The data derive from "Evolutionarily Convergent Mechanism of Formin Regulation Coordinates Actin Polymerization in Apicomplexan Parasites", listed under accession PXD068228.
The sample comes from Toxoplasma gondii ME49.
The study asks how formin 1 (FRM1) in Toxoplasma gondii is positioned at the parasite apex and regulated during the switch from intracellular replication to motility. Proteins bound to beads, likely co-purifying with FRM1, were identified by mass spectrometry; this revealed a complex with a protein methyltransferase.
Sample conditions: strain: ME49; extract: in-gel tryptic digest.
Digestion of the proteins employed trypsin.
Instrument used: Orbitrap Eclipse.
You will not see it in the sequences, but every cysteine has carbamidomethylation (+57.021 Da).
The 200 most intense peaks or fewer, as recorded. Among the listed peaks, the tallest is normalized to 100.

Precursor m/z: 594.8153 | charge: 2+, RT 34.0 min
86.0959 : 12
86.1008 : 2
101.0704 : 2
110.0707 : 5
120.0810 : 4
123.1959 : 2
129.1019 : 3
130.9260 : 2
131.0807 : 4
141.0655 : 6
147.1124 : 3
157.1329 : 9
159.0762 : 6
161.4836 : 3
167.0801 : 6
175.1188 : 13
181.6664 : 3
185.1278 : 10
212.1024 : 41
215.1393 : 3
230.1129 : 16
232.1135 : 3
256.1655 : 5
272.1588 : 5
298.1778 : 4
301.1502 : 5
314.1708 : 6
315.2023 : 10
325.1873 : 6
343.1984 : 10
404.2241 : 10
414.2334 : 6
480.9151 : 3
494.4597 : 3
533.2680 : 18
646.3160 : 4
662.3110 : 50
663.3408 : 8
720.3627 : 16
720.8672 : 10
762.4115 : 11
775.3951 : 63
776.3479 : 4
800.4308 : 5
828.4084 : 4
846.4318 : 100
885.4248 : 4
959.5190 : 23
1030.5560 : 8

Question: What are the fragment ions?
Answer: 86.10 is immonium L/I; 101.07 is immonium Q; 131.08 is a2; 141.07 is b2-H2O; 157.13 is int(AL-CO); 159.08 is b2; 175.12 is y1; 185.13 is int(AL); 212.10 is b3-H2O; 230.11 is b3; 256.17 is int(ALA); 272.16 is int(SAL); 314.17 is int(ALE); 315.20 is a4; 325.19 is b4-H2O; 343.20 is b4; 404.22 is y3; 414.23 is b5; 533.27 is y4; 662.31 is y5; 775.40 is y6; 846.43 is y7; 959.52 is y8; 1030.56 is y9

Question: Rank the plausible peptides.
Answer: {"ASALALEETQR": "near certain, 99%"}

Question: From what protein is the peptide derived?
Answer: Uncharacterized protein (TGME49_272000, S8GJ76), residues 704 to 714.

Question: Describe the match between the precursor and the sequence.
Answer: Computed m/z 594.8146, giving +1.2 ppm error.

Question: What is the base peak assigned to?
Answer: What appears at m/z 846.4318 is y7, namely the last 7 residues (ALEETQR), charge 1+.

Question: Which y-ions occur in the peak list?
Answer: y1, y3, y4, y5, y6, y7, y8 and y9.